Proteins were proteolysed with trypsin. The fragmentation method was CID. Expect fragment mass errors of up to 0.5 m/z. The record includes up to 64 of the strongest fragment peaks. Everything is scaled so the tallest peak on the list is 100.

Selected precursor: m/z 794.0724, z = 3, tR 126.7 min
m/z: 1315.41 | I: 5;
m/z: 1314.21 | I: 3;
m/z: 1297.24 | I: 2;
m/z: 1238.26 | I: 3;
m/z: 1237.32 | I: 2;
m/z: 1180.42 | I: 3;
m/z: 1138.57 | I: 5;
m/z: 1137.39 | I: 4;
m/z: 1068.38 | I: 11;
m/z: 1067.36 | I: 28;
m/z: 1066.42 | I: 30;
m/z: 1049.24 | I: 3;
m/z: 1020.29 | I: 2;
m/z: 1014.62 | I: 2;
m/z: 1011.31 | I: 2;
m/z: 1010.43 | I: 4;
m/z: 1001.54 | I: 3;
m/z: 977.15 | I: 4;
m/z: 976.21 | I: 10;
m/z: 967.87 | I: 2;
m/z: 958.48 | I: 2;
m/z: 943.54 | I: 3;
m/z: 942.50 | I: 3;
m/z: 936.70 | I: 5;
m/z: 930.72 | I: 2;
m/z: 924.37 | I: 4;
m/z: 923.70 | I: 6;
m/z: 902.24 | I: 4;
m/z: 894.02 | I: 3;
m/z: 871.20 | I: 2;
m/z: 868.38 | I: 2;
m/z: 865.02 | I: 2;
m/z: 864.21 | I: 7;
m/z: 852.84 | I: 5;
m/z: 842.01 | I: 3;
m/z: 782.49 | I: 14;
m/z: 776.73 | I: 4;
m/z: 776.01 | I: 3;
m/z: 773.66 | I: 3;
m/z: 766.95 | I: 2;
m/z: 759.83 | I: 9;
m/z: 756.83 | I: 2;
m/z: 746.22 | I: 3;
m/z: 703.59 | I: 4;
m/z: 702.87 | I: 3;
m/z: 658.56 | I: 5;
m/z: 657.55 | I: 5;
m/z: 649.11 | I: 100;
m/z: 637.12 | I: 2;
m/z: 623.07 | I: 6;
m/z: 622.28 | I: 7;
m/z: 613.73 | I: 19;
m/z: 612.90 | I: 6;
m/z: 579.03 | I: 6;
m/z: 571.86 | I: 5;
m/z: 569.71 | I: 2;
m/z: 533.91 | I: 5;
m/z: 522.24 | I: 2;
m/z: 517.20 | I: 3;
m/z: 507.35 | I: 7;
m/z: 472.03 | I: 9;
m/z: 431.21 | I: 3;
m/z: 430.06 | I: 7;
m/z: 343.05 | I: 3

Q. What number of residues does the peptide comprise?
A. The peptide has 21 residues.

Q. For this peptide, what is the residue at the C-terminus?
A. Arginine, written R.

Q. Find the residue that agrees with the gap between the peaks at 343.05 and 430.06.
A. gap=87.01; residue=serine (S); residue mass=87.03

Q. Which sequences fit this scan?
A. [+229.1629]-WEIAAAAAETAPTSTYSSPAR - almost certain

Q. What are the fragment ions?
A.
- y3+, 343.05
- y4+, 430.06
- b7++, 472.03
- y10++, 533.91
- b10-H2O++ or b10-NH3++, 613.73
- b10++, 622.28
- b11-H2O++, 649.11
- b5-H2O+ or y16-NH3++, 782.49
- y8+, 868.38
- b7+, 942.50
- b17++, 976.21
- y10+, 1066.42
- y11+, 1137.39

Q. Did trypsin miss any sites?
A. It has none.

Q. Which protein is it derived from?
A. Heat shock protein 12A (Hspa12a, A0A494B917, Mus musculus), residues 25 to 45.